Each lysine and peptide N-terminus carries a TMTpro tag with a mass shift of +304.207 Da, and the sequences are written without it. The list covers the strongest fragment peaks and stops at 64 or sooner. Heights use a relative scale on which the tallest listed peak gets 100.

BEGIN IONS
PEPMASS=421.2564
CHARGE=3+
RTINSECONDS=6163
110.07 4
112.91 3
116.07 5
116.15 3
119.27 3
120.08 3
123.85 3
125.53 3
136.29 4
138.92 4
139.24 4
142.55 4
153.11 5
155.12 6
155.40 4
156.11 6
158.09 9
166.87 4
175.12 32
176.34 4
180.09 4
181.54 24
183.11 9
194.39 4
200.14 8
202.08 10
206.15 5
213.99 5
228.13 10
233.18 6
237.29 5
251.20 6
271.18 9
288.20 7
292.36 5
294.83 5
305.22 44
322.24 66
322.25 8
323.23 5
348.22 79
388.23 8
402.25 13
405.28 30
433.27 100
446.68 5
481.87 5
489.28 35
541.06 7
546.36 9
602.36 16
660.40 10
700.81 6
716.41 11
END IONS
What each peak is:
175.12	y1
288.20	y2
402.25	y3
489.28	y4
602.36	y5
716.41	y6
433.27	b1
546.36	b2
660.40	b3
158.09	y1-17
271.18	y2-17
405.28	a1
200.14	int. IN-28
202.08	int. SN
228.13	int. IN
305.22	intact tag
Possible identities: {"QINLSNIR": "99%"}
Molecular formula: C48[13C]7H97N15[15N]2O16
Error: -0.1 ppm
Matched intensity: 51%
Backbone bonds with an ion: 7 of 7
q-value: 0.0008
Taxon: Mus musculus
Precursor neutral mass: 1260.747 Da
Stretches of unproven order: none

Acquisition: Sample species: Mus musculus. Sample details: strain: Ts65Dn x B6C3F1 offspring; material: cerebral cortex synaptic fraction; extract: Triton-insoluble synaptic fraction. Proteolysis was carried out with trypsin. The experiment used Orbitrap Fusion as its mass spectrometer.